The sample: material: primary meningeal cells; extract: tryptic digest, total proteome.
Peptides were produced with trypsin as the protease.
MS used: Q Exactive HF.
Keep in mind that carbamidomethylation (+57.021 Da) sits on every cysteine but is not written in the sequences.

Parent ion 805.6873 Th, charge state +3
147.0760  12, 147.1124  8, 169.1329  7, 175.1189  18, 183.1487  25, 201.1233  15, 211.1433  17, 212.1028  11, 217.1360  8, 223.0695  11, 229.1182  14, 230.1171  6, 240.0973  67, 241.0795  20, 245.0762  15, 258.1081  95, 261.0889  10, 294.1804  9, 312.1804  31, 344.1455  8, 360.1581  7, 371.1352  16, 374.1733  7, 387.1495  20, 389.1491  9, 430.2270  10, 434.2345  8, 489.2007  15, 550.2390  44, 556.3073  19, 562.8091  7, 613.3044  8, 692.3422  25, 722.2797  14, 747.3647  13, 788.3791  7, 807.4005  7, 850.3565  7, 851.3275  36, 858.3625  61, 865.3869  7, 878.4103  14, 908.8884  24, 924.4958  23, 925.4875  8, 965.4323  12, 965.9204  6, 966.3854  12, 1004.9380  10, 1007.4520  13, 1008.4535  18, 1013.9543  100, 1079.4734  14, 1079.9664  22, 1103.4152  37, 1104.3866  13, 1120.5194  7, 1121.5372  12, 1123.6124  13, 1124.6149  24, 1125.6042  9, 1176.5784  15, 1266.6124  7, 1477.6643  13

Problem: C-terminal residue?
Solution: Arginine, i.e. R.

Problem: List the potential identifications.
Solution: EQMPLTPPRFDHDEGDQCSR
Est. probability: 0.99

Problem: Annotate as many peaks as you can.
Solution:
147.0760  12 n/a, 147.1124  8 n/a, 169.1329  7 n/a, 175.1189  18 y1, 183.1487  25 int PL-CO, 201.1233  15 n/a, 211.1433  17 int PL, 212.1028  11 n/a, 217.1360  8 n/a, 223.0695  11 n/a, 229.1182  14 n/a, 230.1171  6 n/a, 240.0973  67 b2-H2O, 241.0795  20 b2-NH3, 245.0762  15 int DE, 258.1081  95 b2, 261.0889  10 n/a, 294.1804  9 n/a, 312.1804  31 n/a, 344.1455  8 n/a, 360.1581  7 n/a, 371.1352  16 b3-H2O, 374.1733  7 n/a, 387.1495  20 n/a, 389.1491  9 b3, 430.2270  10 n/a, 434.2345  8 n/a, 489.2007  15 n/a, 550.2390  44 y4, 556.3073  19 n/a, 562.8091  7 n/a, 613.3044  8 int PPRFD, 692.3422  25 n/a, 722.2797  14 n/a, 747.3647  13 n/a, 788.3791  7 n/a, 807.4005  7 n/a, 850.3565  7 n/a, 851.3275  36 y7, 858.3625  61 y14++, 865.3869  7 n/a, 878.4103  14 n/a, 908.8884  24 y15++, 924.4958  23 n/a, 925.4875  8 n/a, 965.4323  12 y16++, 965.9204  6 n/a, 966.3854  12 n/a, 1004.9380  10 n/a, 1007.4520  13 n/a, 1008.4535  18 n/a, 1013.9543  100 y17++, 1079.4734  14 y18++, 1079.9664  22 y18++ iso1, 1103.4152  37 y9, 1104.3866  13 n/a, 1120.5194  7 n/a, 1121.5372  12 n/a, 1123.6124  13 n/a, 1124.6149  24 n/a, 1125.6042  9 n/a, 1176.5784  15 n/a, 1266.6124  7 n/a, 1477.6643  13 n/a

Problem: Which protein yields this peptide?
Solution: cGMP-specific 3',5'-cyclic phosphodiesterase (PDE5A, O76074), residues 132 to 151.